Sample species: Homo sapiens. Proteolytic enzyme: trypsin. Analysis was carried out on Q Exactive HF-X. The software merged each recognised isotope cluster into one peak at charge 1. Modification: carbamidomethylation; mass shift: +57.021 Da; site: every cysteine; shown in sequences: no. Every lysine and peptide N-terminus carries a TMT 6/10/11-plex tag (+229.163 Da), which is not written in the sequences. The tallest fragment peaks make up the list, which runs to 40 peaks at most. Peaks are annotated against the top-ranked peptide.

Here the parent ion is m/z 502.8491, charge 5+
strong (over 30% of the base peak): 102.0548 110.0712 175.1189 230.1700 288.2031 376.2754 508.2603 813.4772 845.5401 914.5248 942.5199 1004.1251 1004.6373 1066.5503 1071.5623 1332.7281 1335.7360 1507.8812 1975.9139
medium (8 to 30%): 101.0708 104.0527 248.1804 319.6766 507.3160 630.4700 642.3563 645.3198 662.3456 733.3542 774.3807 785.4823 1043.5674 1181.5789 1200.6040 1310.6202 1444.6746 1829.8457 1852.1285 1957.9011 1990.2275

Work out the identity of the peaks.
376.2754 is y1; 507.3160 is y2; 1066.5503 is y7; 1181.5789 is y8; 1310.6202 is y9; 813.4772 is b5; 942.5199 is b6; 1071.5623 is b7; 1200.6040 is b8; 1444.6746 is b10; 1829.8457 is b13; 785.4823 is a5; 914.5248 is a6; 1043.5674 is a7; 101.0708 is immonium Q; 102.0548 is immonium E; 104.0527 is immonium M; 230.1700 is cleaved tag

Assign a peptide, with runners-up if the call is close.
RLEGQEEEEDNRDSSMK
Estimated probability: 99%

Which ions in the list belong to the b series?
b5, b6, b7, b8, b10 and b13.

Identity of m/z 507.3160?
m/z 507.3160 is labelled y2, which refers to the last 2 residues (MK), charge 1+.